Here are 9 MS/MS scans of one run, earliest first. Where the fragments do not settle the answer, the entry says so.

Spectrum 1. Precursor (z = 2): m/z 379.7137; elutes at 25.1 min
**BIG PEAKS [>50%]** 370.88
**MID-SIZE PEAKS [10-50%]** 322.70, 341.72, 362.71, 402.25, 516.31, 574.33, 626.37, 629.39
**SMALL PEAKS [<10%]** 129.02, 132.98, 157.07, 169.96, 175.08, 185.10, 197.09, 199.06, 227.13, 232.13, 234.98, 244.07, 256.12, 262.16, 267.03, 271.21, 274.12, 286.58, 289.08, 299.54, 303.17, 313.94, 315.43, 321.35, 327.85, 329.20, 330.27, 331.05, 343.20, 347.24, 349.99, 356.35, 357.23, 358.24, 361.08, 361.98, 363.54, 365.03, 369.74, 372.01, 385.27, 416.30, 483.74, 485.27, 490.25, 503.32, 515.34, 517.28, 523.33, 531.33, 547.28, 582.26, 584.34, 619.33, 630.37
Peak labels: 175.08 y1; 289.08 y2; 402.25 y3; 515.34 y4; 129.02 b2; 244.07 b3; 357.23 b4; 584.34 b6; 157.07 y1-H2O; 385.27 y3-NH3; 370.88 parent-H2O++
Candidates, best first:
* AGDIINR (likely)

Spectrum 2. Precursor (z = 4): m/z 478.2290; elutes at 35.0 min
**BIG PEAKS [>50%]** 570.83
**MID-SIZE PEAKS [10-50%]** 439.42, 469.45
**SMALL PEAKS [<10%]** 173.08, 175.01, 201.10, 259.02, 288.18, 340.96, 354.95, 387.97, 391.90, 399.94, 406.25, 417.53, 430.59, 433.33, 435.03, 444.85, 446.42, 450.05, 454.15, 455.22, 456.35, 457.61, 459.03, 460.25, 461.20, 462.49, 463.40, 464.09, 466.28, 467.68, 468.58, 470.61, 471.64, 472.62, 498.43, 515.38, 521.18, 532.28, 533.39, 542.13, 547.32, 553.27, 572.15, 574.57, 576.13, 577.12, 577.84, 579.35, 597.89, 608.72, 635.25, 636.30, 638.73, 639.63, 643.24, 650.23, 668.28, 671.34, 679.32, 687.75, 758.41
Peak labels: -
Candidates, best first: unassigned

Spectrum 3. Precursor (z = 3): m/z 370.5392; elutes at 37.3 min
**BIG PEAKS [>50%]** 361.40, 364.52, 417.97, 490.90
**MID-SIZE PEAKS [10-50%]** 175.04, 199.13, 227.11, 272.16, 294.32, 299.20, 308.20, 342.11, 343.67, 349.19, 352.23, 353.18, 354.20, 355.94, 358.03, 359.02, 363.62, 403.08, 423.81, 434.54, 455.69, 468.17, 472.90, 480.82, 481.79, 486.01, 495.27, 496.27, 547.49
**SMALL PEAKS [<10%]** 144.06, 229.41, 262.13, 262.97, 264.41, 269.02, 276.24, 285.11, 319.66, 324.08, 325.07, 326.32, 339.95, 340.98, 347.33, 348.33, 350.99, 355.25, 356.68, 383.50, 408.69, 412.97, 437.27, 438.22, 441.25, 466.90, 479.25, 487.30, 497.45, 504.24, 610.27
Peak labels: 438.22 y3; 495.27 y4; 417.97 y7++; 481.79 y8++; 276.24 b2; 308.20 b5++; 361.40 y6++ or a3; 364.52 parent-H2O+++; 496.27 y4 M+1
Candidates, best first:
* FKLPEGYQK (likely)

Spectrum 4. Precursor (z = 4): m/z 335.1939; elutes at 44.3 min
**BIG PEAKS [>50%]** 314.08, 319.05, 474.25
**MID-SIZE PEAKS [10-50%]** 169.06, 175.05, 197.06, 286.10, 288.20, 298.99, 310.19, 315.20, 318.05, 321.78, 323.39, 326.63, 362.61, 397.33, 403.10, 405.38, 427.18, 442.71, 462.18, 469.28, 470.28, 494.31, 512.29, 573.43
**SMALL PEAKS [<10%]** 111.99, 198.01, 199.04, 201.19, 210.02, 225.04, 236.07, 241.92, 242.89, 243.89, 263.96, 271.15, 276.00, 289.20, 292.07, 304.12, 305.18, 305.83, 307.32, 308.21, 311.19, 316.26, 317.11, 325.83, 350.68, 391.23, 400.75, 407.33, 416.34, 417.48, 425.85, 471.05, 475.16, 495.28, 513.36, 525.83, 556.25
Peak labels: 175.05 y1; 416.34 y3; 403.10 y10+++; 405.38 b7++; 462.18 b8++; 512.29 y4-NH3; 470.28 b4-H2O; 271.15 b2-NH3 or y2-NH3; 288.20 y2 or b2; 513.36 y4-NH3 M+1
Candidates, best first:
* MRAEIHALQLR (unlikely)

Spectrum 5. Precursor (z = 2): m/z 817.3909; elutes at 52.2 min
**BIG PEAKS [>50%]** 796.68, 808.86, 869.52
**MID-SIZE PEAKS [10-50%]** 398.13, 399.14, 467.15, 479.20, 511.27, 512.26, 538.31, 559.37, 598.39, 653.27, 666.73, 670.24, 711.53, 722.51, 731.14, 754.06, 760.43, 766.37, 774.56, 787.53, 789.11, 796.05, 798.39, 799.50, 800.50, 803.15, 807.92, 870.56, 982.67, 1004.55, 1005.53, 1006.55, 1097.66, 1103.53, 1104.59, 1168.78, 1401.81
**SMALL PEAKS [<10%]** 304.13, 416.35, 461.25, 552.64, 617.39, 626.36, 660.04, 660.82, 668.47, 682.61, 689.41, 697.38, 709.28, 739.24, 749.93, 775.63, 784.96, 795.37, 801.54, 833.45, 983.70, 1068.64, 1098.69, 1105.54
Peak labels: -
Candidates, best first: unassigned

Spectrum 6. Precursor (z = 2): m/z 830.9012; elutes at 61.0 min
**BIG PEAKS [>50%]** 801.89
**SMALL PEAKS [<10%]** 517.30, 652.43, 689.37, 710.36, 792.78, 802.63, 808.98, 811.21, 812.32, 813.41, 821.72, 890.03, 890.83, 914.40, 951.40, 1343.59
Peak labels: -
Candidates, best first: unknown

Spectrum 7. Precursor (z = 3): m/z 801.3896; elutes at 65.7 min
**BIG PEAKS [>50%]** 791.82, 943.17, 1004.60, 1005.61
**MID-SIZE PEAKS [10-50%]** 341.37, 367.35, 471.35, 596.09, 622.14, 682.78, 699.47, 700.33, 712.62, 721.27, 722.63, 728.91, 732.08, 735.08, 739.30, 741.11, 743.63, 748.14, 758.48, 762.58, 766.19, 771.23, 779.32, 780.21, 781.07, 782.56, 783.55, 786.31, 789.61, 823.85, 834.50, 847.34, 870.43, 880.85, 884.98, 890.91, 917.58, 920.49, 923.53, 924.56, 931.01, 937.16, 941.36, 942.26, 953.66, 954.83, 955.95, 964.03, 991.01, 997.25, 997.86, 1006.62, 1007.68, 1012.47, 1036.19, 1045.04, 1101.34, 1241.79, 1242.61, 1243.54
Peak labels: -
Candidates, best first: none found

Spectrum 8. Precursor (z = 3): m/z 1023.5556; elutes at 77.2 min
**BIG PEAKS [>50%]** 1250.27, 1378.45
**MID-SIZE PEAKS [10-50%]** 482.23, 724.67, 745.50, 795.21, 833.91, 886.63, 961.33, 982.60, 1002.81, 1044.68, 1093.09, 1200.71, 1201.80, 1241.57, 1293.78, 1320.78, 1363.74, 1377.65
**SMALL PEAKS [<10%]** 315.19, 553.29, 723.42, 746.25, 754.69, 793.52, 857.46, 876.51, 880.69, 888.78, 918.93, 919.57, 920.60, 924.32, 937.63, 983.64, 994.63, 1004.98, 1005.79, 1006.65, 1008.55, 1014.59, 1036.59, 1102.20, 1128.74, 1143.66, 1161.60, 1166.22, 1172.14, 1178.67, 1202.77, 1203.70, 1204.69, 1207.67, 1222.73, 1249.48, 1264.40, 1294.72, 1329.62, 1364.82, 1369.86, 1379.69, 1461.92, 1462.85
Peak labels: 1377.65 y25++; 315.19 b3; 723.42 b7; 1036.59 b10; 1462.85 b14; 793.52 b8-NH3
Candidates, best first:
* SNILGTHSLLRAAKTVWLDDPQGSVPHR (possible)

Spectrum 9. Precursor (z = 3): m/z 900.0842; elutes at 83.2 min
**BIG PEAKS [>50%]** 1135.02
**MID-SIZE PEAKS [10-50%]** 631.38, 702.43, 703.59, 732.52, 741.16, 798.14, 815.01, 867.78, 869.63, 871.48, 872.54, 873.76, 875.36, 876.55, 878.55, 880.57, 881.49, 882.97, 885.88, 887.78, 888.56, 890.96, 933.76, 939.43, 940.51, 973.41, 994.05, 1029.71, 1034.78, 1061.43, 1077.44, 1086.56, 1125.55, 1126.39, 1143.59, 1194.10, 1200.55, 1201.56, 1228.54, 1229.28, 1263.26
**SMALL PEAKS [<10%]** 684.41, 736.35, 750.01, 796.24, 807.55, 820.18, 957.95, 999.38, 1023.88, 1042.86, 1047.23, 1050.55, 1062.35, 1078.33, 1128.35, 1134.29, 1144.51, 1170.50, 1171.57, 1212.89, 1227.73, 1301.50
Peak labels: -
Candidates, best first: not identified

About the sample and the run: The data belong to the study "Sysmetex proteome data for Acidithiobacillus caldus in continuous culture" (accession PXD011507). The origin of the sample is Acidithiobacillus caldus. Reference proteome of the acidophilic sulfur-oxidising bacterium Acidithiobacillus caldus grown axenically in continuous culture, part of a biomining project studying planktonic and biofilm cells of single and mixed acidophile cultures on chalcopyrite. Sample details: strain: DSM 8584; genome: GCF_000175575.2; setting: axenic continuous culture, 38 °C; medium: Mackintosh basal salt medium with 5 mM potassium tetrathionate, pH 2.0. The proteins had been digested by trypsin. Which instrument and fragmentation? LTQ Orbitrap Elite and CID. Fragments were measured at unit resolution, so match them within 0.5 m/z.